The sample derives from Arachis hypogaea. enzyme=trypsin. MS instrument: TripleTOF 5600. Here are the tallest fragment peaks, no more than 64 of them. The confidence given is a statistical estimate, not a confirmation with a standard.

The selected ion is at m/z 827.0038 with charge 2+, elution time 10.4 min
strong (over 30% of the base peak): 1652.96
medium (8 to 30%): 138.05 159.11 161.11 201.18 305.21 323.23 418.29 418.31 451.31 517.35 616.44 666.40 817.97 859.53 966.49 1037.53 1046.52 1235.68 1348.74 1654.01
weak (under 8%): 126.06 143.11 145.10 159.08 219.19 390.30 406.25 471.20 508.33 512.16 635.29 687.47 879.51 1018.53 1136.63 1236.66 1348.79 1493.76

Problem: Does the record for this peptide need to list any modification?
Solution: Yes; an iTRAQ 8-plex tag on the N-terminus and an iTRAQ 8-plex tag on K11.

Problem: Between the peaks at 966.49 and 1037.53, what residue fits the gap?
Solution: The interval measures 71.04 and matches alanine (A), residue mass 71.04.

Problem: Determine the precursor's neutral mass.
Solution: Using (m/z − 1.00728) × 2, the mass is 1651.993 Da.

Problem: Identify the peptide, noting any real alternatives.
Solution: [+304.2054]-IVVAGDQGTGK[+304.2054]
Match confidence: firm

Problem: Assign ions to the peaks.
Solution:
  305.21 cleaved tag
  390.30 a1+
  418.29 b1+
  451.31 y1+
  508.33 y2+
  517.35 b2+
  616.44 b3+
  666.40 y4+
  687.47 b4+
  817.97 parent-H2O++
  859.53 b6+
  966.49 y7+
  1037.53 y8+
  1136.63 y9+
  1235.68 y10+
  1652.96 parent+

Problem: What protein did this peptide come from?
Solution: Mitochondrial Rho GTPase (Ahy_A09g044635, A0A445BKG6), residues 19 to 29.

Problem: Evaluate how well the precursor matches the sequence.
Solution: Theoretical m/z 826.9932; mass error +12.8 ppm.

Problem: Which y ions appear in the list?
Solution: y1, y2, y4, y7, y8, y9 and y10.

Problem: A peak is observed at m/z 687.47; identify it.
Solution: m/z 687.47 = b4+; the first 4 residues (IVVA), charge 1+.